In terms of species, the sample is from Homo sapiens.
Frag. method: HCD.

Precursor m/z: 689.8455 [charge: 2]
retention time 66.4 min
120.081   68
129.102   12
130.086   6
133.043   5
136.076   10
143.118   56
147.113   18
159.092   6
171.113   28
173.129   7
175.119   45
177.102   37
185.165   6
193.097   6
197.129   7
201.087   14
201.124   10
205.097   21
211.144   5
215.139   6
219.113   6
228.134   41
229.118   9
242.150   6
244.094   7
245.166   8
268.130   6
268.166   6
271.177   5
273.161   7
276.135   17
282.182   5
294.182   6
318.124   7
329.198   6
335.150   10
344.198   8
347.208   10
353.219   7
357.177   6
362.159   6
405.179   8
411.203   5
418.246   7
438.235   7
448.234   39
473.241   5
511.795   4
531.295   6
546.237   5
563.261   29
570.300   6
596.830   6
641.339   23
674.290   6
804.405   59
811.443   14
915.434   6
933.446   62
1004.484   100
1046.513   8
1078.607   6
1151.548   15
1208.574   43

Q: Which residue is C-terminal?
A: It is arginine (R).

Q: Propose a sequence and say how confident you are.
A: GLGFAELQDLC(cam)R
How sure: 99%
Other contenders: -

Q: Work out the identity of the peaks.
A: 120.081 = immonium F, 133.043 = immonium C(cam), 143.118 = a2, 171.113 = b2, 175.119 = y1, 177.102 = internal GF-CO, 201.087 = internal AE, 201.124 = internal DL-CO, 205.097 = internal GF, 219.113 = internal FA, 228.134 = b3, 229.118 = internal DL, 242.150 = internal LQ, 244.094 = internal QD, 276.135 = internal GFA, 318.124 = y2-NH3, 335.150 = y2, 357.177 = internal LQD, 405.179 = internal GFAE, 448.234 = y3, 546.237 = y4-NH3, 563.261 = y4, 674.290 = y5-NH3, 804.405 = y6, 915.434 = y7-H2O, 933.446 = y7, 1004.484 = y8, 1151.548 = y9, 1208.574 = y10

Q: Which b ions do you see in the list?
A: b2 and b3.